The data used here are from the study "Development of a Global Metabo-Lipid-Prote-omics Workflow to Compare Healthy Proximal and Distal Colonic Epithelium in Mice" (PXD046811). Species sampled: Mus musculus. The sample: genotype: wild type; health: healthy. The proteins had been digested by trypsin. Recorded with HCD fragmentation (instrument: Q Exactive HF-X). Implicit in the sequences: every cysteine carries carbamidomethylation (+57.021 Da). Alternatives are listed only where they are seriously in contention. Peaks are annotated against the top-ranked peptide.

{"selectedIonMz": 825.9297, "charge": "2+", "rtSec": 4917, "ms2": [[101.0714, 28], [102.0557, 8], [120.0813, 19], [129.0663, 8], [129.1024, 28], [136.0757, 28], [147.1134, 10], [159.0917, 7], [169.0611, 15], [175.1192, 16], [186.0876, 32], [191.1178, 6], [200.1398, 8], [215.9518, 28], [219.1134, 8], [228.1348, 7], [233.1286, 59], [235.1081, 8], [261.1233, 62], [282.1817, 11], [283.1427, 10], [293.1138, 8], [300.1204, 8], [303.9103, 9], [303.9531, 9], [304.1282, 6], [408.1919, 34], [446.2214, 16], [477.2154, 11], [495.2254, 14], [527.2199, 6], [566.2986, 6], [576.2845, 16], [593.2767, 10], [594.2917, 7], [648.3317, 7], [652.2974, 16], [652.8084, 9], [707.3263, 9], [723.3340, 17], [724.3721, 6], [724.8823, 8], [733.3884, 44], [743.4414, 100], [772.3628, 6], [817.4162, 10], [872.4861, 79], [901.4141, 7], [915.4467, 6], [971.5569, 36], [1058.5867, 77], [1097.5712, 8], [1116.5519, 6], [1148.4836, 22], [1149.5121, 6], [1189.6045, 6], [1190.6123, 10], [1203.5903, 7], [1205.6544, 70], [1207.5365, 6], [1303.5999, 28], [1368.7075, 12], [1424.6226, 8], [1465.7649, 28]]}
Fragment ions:
743.44,y7+
872.49,y8+
1058.59,y10+
1205.65,y11+
261.12,int(PY)
233.13,int(PY-CO)
733.39,y13++
971.56,y9+
408.19,int(PYF)
186.09,b2+
101.07,imm. Q
136.08,imm. Y
1465.76,y13+
120.08,imm. F
723.33,int(PYFSVE)
175.12,y1+
169.06,b2-NH3+
495.23,int(PYFS)
1368.71,y12+
283.14,b3+
593.28,b5+
817.42,p-NH3++
235.11,int(FS)
724.88,y13-NH3++
102.06,imm. E
594.29,int(PYFSV)
First choice: GQPYFSVEPTTGVIR
Assignment confidence: 99%
Modified residues: none
Molecular formula: C75H115N19O23
Calculated mass: 1649.8413 Da
Explained intensity: 68%
From protein: Cadherin 19, type 2 (Cdh19, E9Q3A7)
Location: 191-205
Organism: Mus musculus
Order not shown by the fragments: G1-Q2, P9-I14